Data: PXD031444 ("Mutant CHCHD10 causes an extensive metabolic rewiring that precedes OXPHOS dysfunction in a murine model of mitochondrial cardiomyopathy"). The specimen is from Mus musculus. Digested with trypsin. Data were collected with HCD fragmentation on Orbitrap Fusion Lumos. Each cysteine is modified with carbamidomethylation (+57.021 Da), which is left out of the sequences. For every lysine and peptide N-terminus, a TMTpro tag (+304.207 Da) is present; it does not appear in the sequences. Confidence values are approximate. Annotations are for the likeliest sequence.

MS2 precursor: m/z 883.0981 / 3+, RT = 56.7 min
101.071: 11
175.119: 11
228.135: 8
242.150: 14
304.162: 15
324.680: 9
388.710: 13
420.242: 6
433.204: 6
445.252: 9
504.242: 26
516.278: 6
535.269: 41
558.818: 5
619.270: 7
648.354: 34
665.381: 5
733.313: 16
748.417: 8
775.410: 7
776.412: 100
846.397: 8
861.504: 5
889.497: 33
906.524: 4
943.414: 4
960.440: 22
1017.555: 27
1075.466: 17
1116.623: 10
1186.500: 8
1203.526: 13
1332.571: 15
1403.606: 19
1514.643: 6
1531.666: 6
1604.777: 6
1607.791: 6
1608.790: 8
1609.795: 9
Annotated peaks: 175.12 y1 +R, 304.16 y2 +E, 433.20 y3 +E, 504.24 y4 +A, 619.27 y5 +D, 733.31 y6 +N, 846.40 y7 +L, 960.44 y8 +N, 1075.47 y9 +D, 1203.53 y10 +Q, 1332.57 y11 +E, 1403.61 y12 +A, 1531.67 y13 +Q, 420.24 b1 +N[Deamidated], 535.27 b2 +D, 648.35 b3 +L, 776.41 b4 +Q, 889.50 b5 +L, 1017.56 b6 +Q, 1116.62 b7 +V, 943.41 y8-NH3, 1186.50 y10-NH3, 1514.64 y13-NH3, 748.42 a4, 861.50 a5, 228.14 QV internal, 242.15 LQ internal, 101.07 Q immonium
Candidates, best first:
1) N[Deamidated]DLQLQVQAEQDNLNDAEER | 99%
Share of listed intensity explained: 85% | Backbone bonds with an ion: 19 of 19 | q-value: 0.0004 | Order taken from the database: none